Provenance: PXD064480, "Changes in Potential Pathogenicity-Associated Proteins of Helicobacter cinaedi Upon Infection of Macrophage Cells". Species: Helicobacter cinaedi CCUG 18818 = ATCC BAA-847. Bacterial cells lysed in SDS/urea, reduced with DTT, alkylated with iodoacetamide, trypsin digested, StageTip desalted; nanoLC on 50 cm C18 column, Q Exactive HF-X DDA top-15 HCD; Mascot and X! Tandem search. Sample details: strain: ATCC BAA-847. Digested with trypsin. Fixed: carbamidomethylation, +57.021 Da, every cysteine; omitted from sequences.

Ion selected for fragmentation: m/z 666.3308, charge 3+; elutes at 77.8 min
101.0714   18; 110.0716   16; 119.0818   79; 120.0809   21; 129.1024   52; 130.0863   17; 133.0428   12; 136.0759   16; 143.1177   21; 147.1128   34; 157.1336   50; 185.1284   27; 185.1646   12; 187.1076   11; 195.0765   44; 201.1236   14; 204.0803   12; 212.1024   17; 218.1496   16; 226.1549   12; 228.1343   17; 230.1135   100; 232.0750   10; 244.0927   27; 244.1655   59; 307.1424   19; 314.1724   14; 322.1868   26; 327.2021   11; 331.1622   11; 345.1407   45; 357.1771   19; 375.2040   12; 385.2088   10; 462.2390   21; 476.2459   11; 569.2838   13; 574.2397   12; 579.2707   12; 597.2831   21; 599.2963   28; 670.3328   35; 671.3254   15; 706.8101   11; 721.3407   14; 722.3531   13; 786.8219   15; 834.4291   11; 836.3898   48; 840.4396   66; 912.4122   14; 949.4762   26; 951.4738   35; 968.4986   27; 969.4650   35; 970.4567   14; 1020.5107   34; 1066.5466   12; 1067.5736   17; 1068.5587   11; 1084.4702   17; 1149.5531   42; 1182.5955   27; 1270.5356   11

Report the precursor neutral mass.
Neutral mass: 1995.971 Da; formula: (m/z − 1.00728) × 3.

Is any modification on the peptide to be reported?
None to report.

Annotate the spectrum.
147.1128 is y1, 244.1655 is y2, 375.2040 is y3, 462.2390 is y4, 599.2963 is y5, 670.3328 is y6, 840.4396 is y8, 968.4986 is y9, 1067.5736 is y10, 1182.5955 is y11, 230.1135 is b2, 331.1622 is b3, 574.2397 is b5, 129.1024 is y1-H2O, 130.0863 is y1-NH3, 226.1549 is y2-H2O, 951.4738 is y9-NH3, 212.1024 is b2-H2O, 912.4122 is b8-H2O, 322.1868 is internal LAH, 345.1407 is internal TQD, 357.1771 is internal QDL, 101.0714 is imm(Q), 110.0716 is imm(H)

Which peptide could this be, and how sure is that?
TQTQDLQDVQGLAHSMPK, very strong

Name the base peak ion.
At m/z 230.1135: b2, corresponding to the first 2 residues (TQ), charge 1+.

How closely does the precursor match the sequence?
By calculation the m/z is 666.3301, which means an error of +1.1 ppm.

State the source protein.
NADH dehydrogenase subunit M (nuoM, A0AAI8QGM4), residues 350 to 367.